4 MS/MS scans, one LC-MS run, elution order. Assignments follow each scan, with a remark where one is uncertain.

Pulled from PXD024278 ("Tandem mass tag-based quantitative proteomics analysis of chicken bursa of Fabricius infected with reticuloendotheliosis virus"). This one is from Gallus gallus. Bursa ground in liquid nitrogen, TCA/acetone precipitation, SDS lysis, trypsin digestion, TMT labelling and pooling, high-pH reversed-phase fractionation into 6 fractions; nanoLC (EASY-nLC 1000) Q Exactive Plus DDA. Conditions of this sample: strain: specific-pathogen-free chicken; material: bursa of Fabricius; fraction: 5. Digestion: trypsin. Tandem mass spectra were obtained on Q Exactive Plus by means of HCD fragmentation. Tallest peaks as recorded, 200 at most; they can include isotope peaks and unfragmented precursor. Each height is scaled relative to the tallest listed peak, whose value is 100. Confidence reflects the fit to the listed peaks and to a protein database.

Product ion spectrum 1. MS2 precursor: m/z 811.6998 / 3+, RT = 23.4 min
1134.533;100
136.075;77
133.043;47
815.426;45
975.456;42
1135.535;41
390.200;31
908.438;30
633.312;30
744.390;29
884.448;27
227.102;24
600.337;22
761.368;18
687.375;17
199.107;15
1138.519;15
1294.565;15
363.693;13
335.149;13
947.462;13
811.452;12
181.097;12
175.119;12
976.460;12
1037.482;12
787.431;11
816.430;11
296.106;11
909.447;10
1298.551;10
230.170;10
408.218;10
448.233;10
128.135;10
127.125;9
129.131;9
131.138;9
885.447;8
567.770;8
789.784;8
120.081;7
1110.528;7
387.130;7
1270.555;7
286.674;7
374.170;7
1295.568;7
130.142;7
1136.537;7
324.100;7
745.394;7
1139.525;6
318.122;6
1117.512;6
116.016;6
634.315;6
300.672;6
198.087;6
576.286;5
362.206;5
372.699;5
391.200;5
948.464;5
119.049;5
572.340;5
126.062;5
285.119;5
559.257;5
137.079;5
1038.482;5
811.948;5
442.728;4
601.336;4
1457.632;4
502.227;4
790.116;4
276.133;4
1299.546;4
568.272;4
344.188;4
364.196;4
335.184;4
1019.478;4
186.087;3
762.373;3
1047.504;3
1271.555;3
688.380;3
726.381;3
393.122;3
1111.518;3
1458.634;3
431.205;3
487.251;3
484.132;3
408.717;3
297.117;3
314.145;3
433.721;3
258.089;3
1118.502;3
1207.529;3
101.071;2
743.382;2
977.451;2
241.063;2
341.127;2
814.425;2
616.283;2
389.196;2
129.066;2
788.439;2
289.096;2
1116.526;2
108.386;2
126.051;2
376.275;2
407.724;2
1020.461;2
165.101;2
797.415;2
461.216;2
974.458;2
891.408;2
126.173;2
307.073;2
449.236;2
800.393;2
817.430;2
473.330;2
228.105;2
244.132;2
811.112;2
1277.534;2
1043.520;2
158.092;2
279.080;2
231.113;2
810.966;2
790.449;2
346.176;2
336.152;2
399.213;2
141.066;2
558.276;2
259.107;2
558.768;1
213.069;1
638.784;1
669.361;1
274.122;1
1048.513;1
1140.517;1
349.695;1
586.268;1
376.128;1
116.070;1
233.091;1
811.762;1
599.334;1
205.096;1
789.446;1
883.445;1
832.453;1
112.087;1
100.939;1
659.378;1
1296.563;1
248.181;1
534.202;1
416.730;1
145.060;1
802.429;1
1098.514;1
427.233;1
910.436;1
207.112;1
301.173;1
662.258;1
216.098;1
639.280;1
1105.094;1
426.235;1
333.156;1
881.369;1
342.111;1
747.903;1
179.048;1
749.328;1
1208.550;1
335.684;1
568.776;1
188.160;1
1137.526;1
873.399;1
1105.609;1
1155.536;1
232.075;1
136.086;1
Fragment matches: Q immonium = 101.071 | R-NH3 immonium = 112.087 | F immonium = 120.081 | tag reporter = 127.125 | tag reporter = 128.135 | GA internal = 129.066 | tag reporter = 129.131 | tag reporter = 130.142 | tag reporter = 131.138 | C(cam) immonium = 133.043 | Y immonium = 136.075 | Y immonium isotope = 137.079 | SG internal = 145.060 | y(1)-NH3 = 158.092 | y(1) = 175.119 | QG internal = 186.087 | SGA-H2O internal = 198.087 | PE-CO internal = 199.107 | SGA internal = 216.098 | PE internal = 227.102 | PE internal isotope = 228.105 | tag ion = 230.170 | AC[+57.0215] internal = 232.075 | C[+57.0215]P internal = 258.089 | IC[+57.0215] internal = 274.122 | FQ internal = 276.133 | GAC[+57.0215] internal = 289.096 | C[+57.0215]Y-CO internal = 296.106 | QGQ internal = 314.145 | y(2)-NH3 = 318.122 | C[+57.0215]Y internal = 324.100 | FQG internal = 333.156 | y(2) = 335.149 | y(2) isotope = 336.152 | a(1) = 362.206 | PEF internal = 374.170 | SGAC[+57.0215] internal = 376.128 | C[+57.0215]PE internal = 387.130 | b(1) = 390.200 | b(1) isotope = 391.200 | PLSGA internal = 426.235 | y(3)-NH3 = 431.205 | y(3) = 448.233 | y(3) isotope = 449.236 | FQGQ internal = 461.216 | C[+57.0215]YC[+57.0215] internal = 484.132 | b(2) = 487.251 | PEFQ internal = 502.227 | C[+57.0215]PEF internal = 534.202 | y(4)-H2O = 558.276 | y(9)-H2O^2 = 558.768 | y(9)^2 = 567.770 | y(9)^2 isotope = 568.272 | y(9)^2 2nd isotope = 568.776 | a(3) = 572.340 | y(4) = 576.286 | PLSGAC[+57.0215] internal = 586.268 | b(3) = 600.337 | b(3) isotope = 601.336 | y(5)-NH3 = 616.283 | y(5) = 633.312 | y(5) isotope = 634.315 | y(10)-H2O^2 = 638.784 | y(10)-H2O^2 isotope = 639.280 | a(4) = 659.378 | b(4)-H2O = 669.361 | b(4) = 687.375 | b(4) isotope = 688.380 | b(5)-H2O = 726.381 | b(5) = 744.390 | b(5) isotope = 745.394 | y(6) = 761.368 | y(6) isotope = 762.373 | a(6) = 787.431 | a(6) isotope = 788.439 | a(6) 2nd isotope = 789.446 | b(6)-H2O = 797.415 | b(6) = 815.426 | b(6) isotope = 816.430 | b(6) 2nd isotope = 817.430 | y(7)-NH3 = 891.408 | y(7) = 908.438 | y(7) isotope = 909.447 | a(7) = 947.462 | a(7) isotope = 948.464 | b(7) = 975.456 | b(7) isotope = 976.460 | y(8)-H2O = 1019.478 | y(8)-NH3 = 1020.461 | y(8) = 1037.482 | y(8) isotope = 1038.482 | a(8) = 1110.528 | y(9)-H2O = 1116.526 | y(9)-NH3 = 1117.512 | y(9) = 1134.533 | y(9) isotope = 1135.535 | y(9) 2nd isotope = 1136.537 | b(8) = 1138.519 | b(8) isotope = 1139.525 | a(9) = 1270.555 | a(9) isotope = 1271.555 | y(10)-NH3 = 1277.534 | y(10) = 1294.565 | y(10) isotope = 1295.568 | y(10) 2nd isotope = 1296.563 | b(9) = 1298.551 | b(9) isotope = 1299.546 | y(11) = 1457.632 | y(11) isotope = 1458.634
Likeliest peptide: [+229.1629]-C[+57.0215]PLSGAC[+57.0215]YC[+57.0215]PEFQGQIC[+57.0215]R as its M+1 isotope
Reliability: 99%

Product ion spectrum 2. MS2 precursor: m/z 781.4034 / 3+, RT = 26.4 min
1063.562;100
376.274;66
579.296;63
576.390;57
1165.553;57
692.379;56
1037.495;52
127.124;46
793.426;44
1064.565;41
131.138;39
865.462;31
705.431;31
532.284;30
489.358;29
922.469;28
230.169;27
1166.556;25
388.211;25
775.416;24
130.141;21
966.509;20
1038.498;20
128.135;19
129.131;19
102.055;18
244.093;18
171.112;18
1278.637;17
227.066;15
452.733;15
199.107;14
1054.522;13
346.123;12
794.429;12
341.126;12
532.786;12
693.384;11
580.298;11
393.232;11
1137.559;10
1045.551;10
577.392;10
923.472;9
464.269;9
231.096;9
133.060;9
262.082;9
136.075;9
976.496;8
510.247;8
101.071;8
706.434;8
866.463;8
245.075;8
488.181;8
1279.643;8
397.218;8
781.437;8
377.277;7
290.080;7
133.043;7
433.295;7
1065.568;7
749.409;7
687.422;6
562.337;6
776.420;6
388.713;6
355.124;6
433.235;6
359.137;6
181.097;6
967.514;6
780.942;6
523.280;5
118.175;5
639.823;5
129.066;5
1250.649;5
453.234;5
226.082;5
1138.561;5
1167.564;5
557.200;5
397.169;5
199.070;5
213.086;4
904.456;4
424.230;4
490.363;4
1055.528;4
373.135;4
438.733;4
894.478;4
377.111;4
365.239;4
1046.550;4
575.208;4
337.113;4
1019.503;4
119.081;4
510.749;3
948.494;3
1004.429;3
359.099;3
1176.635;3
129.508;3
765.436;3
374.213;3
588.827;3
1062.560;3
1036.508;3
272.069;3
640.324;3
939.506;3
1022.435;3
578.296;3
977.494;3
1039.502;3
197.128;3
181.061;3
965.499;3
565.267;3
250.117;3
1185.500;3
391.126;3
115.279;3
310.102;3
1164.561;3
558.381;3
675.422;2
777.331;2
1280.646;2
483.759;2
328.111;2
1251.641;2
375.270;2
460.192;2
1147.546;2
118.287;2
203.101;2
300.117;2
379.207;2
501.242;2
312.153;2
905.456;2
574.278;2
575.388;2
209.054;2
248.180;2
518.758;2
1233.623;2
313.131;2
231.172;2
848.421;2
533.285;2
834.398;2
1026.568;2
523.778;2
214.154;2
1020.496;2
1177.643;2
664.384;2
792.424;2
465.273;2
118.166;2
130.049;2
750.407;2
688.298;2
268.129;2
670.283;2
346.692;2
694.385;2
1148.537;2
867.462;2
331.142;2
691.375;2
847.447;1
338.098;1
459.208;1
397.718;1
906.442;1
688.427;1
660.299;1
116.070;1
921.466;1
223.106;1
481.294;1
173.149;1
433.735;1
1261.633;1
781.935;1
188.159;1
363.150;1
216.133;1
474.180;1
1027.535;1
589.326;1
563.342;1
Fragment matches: Q immonium = 101.071 | E immonium = 102.055 | tag reporter = 127.124 | tag reporter = 128.135 | tag reporter = 129.131 | tag reporter = 130.141 | tag reporter = 131.138 | C(cam) immonium = 133.043 | Y immonium = 136.075 | PT-CO internal = 171.112 | PT-H2O internal = 181.097 | PT internal = 199.107 | TE-CO internal = 203.101 | TE-H2O internal = 213.086 | ED-H2O internal = 227.066 | tag ion = 230.169 | TE internal = 231.096 | tag ion isotope = 231.172 | DQ internal = 244.093 | ED internal = 245.075 | TC[+57.0215] internal = 262.082 | C[+57.0215]E-H2O internal = 272.069 | C[+57.0215]E internal = 290.080 | TED-H2O internal = 328.111 | PTC[+57.0215]-H2O internal = 341.126 | TED internal = 346.123 | EDQ-H2O internal = 355.124 | C[+57.0215]ES-H2O internal = 359.099 | PTC[+57.0215] internal = 359.137 | a(1) = 365.239 | EDQ internal = 373.135 | y(1) = 376.274 | C[+57.0215]ES internal = 377.111 | y(1) isotope = 377.277 | TC[+57.0215]E internal = 391.126 | b(1) = 393.232 | y(5)-H2O^2 = 424.230 | y(5)^2 = 433.235 | y(5)^2 isotope = 433.735 | DLTE internal = 459.208 | b(2) = 464.269 | b(2) isotope = 465.273 | TEDQ internal = 474.180 | y(6)^2 = 483.759 | PTC[+57.0215]E internal = 488.181 | y(2) = 489.358 | y(2) isotope = 490.363 | y(7)-H2O^2 = 523.280 | y(7)-H2O^2 isotope = 523.778 | y(7)^2 = 532.284 | y(7)^2 isotope = 532.786 | y(7)^2 2nd isotope = 533.285 | y(3)-H2O = 558.381 | PTC[+57.0215]ES internal = 575.208 | y(3) = 576.390 | y(3) isotope = 577.392 | b(3) = 579.296 | b(3) isotope = 580.298 | y(8)^2 = 588.827 | y(8)^2 isotope = 589.326 | a(4) = 664.384 | y(4)-H2O = 687.422 | PTC[+57.0215]ESL internal = 688.298 | y(4)-H2O isotope = 688.427 | b(4) = 692.379 | b(4) isotope = 693.384 | b(4) 2nd isotope = 694.385 | y(4) = 705.431 | y(4) isotope = 706.434 | a(5) = 765.436 | b(5)-H2O = 775.416 | b(5)-H2O isotope = 776.420 | b(5) = 793.426 | b(5) isotope = 794.429 | y(5)-H2O = 847.447 | y(5) = 865.462 | y(5) isotope = 866.463 | y(5) 2nd isotope = 867.462 | a(6) = 894.478 | b(6)-H2O = 904.456 | b(6)-H2O isotope = 905.456 | b(6) = 922.469 | b(6) isotope = 923.472 | y(6)-H2O = 948.494 | y(6) = 966.509 | y(6) isotope = 967.514 | b(7) = 1037.495 | b(7) isotope = 1038.498 | b(7) 2nd isotope = 1039.502 | y(7)-H2O = 1045.551 | y(7)-H2O isotope = 1046.550 | y(7) = 1063.562 | y(7) isotope = 1064.565 | y(7) 2nd isotope = 1065.568 | a(8) = 1137.559 | a(8) isotope = 1138.561 | b(8)-H2O = 1147.546 | b(8) = 1165.553 | b(8) isotope = 1166.556 | b(8) 2nd isotope = 1167.564 | y(8) = 1176.635 | y(8) isotope = 1177.643 | a(9) = 1250.649 | b(9) = 1278.637 | b(9) isotope = 1279.643 | b(9) 2nd isotope = 1280.646
Likeliest peptide: [+229.1629]-YADLTEDQLPTC[+57.0215]ESLK[+229.1629] as its M+1 isotope
Reliability: 99%

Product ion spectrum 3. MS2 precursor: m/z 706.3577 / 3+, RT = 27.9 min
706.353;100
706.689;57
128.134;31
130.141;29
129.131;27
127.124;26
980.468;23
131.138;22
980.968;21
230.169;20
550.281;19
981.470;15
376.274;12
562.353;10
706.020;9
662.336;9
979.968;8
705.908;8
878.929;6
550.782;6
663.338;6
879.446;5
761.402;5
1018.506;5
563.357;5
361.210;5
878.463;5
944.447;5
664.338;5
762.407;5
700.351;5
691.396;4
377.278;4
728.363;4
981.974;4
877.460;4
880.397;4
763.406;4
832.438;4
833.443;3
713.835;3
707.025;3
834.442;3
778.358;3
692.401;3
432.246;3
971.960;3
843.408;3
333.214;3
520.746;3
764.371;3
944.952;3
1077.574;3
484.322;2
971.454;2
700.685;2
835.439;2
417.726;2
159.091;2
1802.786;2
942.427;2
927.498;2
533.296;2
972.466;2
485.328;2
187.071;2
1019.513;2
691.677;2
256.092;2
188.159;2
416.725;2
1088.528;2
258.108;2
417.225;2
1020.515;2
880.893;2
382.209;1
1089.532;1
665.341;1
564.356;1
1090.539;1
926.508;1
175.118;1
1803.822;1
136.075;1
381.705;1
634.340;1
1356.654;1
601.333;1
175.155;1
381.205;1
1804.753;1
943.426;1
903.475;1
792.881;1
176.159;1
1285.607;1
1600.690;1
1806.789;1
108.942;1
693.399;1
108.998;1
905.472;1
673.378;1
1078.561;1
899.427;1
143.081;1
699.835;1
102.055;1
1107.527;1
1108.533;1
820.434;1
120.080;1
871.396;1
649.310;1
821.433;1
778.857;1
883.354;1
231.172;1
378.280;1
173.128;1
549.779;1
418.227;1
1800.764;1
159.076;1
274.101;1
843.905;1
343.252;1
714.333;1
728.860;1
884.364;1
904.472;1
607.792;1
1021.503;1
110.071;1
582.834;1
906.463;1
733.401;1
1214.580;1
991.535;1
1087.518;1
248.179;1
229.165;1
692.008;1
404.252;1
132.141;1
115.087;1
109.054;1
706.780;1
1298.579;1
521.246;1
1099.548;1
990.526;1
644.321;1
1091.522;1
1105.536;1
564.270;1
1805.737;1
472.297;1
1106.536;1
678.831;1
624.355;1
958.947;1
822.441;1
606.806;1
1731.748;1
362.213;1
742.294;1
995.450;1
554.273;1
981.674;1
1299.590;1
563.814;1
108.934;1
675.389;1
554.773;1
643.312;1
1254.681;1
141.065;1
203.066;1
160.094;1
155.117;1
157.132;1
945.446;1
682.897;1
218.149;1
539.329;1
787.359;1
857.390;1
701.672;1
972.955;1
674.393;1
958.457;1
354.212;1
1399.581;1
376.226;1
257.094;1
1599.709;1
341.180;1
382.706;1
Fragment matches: none
Likeliest peptide: not identified

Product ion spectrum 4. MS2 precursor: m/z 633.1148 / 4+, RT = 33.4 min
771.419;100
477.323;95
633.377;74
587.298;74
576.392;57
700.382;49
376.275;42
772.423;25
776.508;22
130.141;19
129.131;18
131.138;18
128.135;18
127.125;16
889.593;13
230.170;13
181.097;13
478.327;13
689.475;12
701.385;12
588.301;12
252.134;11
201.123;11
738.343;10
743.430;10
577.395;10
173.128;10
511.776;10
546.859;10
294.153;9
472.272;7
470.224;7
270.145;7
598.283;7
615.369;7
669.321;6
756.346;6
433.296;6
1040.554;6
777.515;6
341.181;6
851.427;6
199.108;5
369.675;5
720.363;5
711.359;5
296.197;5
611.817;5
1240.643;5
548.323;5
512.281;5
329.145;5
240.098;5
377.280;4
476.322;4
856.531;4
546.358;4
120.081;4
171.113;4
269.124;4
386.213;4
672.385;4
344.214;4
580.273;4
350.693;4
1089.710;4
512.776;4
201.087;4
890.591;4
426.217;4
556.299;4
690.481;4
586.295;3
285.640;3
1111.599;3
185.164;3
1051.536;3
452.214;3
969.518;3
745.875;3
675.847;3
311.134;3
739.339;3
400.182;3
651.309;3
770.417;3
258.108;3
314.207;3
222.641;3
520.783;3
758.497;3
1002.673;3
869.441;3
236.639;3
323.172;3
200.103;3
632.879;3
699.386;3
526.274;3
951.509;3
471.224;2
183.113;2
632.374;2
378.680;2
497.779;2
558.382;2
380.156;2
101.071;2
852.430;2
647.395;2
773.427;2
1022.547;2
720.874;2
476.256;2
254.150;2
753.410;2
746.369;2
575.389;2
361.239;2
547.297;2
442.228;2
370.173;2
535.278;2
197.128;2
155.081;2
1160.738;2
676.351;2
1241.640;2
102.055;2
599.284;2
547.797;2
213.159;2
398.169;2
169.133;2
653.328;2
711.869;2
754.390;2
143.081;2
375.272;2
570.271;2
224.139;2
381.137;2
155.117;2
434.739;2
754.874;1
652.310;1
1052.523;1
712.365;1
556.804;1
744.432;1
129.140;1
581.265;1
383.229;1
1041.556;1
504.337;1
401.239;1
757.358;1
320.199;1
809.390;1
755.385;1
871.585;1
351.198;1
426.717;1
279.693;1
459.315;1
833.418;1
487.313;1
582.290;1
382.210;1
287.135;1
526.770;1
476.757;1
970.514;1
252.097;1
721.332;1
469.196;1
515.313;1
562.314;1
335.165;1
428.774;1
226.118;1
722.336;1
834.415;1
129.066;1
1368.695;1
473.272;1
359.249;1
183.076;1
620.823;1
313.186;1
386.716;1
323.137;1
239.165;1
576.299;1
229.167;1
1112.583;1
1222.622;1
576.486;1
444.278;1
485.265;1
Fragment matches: Q immonium = 101.071 | E immonium = 102.055 | tag reporter = 127.125 | tag reporter = 128.135 | tag reporter = 129.131 | tag reporter = 129.140 | tag reporter = 130.141 | tag reporter = 131.138 | AA internal = 143.081 | PT-CO internal = 171.113 | SI-CO internal = 173.128 | PT-H2O internal = 181.097 | AE-H2O internal = 183.076 | SI-H2O internal = 183.113 | LV-CO internal = 185.164 | PT internal = 199.108 | QA internal = 200.103 | AE internal = 201.087 | SI internal = 201.123 | LV internal = 213.159 | tag ion = 230.170 | y(2)^2 = 239.165 | EQ-H2O internal = 240.098 | APT-H2O internal = 252.134 | EQ internal = 258.108 | QAS-H2O internal = 269.124 | APT internal = 270.145 | y(3)-H2O^2 = 279.693 | QAS internal = 287.135 | SIL-H2O internal = 296.197 | AEQ-H2O internal = 311.134 | SIL internal = 314.207 | AEQ internal = 329.145 | APTA internal = 341.181 | b(1) = 344.214 | y(1)-NH3 = 359.249 | y(1) = 376.275 | y(1) isotope = 377.280 | LAPT internal = 383.229 | AAEQ internal = 400.182 | SILS internal = 401.239 | a(2) = 444.278 | y(2)-H2O = 459.315 | PTAAE internal = 470.224 | PTAAE internal isotope = 471.224 | b(2) = 472.272 | b(2) isotope = 473.272 | y(2) = 477.323 | y(2) isotope = 478.327 | y(3)-H2O = 558.382 | b(3)-NH3 = 570.271 | y(3) = 576.392 | y(3) isotope = 577.395 | b(3) = 587.298 | b(3) isotope = 588.301 | PTAAEQ internal = 598.283 | PTAAEQ internal isotope = 599.284 | a(4) = 672.385 | y(4) = 689.475 | y(4) isotope = 690.481 | b(4) = 700.382 | b(4) isotope = 701.385 | b(5)-H2O = 753.410 | b(5)-NH3 = 754.390 | y(5)-H2O = 758.497 | b(5) = 771.419 | b(5) isotope = 772.423 | b(5) 2nd isotope = 773.427 | y(5) = 776.508 | y(5) isotope = 777.515 | y(6)-H2O = 871.585 | y(6) = 889.593 | y(6) isotope = 890.591 | b(7)-H2O = 951.509 | b(7) = 969.518 | b(7) isotope = 970.514 | y(7) = 1002.673 | b(8)-H2O = 1022.547 | b(8) = 1040.554 | b(8) isotope = 1041.556 | y(8) = 1089.710 | b(9) = 1111.599 | y(9) = 1160.738 | b(10)-H2O = 1222.622 | b(10) = 1240.643 | b(10) isotope = 1241.640 | b(11) = 1368.695
Likeliest peptide: [+229.1629]-NQDLAPTAAEQASILSLVTK[+229.1629] as its M+1 isotope
Reliability: 99%